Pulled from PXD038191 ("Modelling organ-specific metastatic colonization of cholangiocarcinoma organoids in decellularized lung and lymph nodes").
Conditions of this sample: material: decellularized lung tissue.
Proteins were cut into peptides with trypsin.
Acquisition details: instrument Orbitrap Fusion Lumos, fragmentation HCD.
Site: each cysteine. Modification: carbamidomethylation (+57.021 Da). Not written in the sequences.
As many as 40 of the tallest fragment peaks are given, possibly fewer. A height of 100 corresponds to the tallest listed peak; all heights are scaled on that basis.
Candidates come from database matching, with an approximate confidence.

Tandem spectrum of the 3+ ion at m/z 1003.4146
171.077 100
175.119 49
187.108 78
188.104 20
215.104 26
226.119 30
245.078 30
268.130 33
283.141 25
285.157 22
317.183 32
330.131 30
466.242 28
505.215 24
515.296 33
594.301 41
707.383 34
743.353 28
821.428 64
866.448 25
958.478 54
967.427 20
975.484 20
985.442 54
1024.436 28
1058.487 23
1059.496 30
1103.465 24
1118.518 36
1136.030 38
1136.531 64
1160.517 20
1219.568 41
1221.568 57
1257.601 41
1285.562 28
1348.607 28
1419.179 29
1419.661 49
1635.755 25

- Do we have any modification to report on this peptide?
  Yes. Modification entry: deamidation on N11.

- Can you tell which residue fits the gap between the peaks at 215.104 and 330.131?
  Spacing 115.027 -> aspartate (D), residue mass 115.027.

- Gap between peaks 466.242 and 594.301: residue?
  The peaks are 128.059 apart, matching glutamine (Q) with residue mass 128.059.

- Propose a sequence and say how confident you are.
  DVDECALGTHN(+0.98)CSEAETCHNIQGSFR
Confidence: high
Other contenders: none found

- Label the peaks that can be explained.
  - 187.108: a2
- 821.428: y7
- 958.478: y8
- 1419.661: y12
- 175.119: y1
- 1219.568: y10
- 594.301: y5
- 1118.518: y9
- 707.383: y6
- 245.078: internal-DE
- 330.131: b3
- 466.242: y4
- 1024.436: y17 2+
- 1348.607: y11
- 215.104: b2
- 1103.465: y19 2+

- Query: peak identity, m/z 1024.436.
  The peak at m/z 1024.436 comes from y17 2+, that is, the last 17 residues (HNCSEAETCHNIQGSFR), charge 2+.

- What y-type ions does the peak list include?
  y1, y4, y5, y6, y7, y8, y9, y10, y11, y12, y17 and y19.